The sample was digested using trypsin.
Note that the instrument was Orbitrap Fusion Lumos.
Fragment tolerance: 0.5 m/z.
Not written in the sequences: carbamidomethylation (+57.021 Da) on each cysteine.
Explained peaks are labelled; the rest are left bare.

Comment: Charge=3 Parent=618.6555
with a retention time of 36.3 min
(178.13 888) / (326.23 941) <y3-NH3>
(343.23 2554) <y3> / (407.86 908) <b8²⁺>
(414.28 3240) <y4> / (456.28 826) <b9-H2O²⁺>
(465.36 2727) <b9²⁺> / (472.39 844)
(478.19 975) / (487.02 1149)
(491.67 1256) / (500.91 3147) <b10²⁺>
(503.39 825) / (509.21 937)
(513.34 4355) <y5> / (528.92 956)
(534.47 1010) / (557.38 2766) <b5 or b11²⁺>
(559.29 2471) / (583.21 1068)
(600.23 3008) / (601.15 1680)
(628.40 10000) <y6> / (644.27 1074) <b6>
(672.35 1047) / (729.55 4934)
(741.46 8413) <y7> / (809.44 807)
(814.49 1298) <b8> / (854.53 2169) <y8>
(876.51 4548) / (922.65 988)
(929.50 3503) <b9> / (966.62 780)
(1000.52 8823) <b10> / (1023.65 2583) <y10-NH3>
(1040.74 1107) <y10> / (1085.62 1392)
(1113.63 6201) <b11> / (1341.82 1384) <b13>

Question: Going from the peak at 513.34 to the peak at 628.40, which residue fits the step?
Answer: With a residue mass of 115.03, aspartate (D) matches the gap of 115.06.

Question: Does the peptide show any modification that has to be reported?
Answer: None.

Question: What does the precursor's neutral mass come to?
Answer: 1852.945 Da, the result of (m/z minus 1.00728) times 3.

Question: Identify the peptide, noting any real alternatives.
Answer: GRMPDSVADALLDVAPAR
Certainty: high, 99%
Could also be: none

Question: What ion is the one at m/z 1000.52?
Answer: At m/z 1000.52 the ion is b10, which denotes the first 10 residues (GRMPDSVADA), charge 1+.

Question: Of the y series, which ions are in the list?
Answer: y3, y4, y5, y6, y7, y8 and y10.

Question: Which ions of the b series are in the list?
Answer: b6, b8, b9, b10, b11 and b13.

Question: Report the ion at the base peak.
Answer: m/z 628.40, ion y6, the last 6 residues (DVAPAR), charge 1+.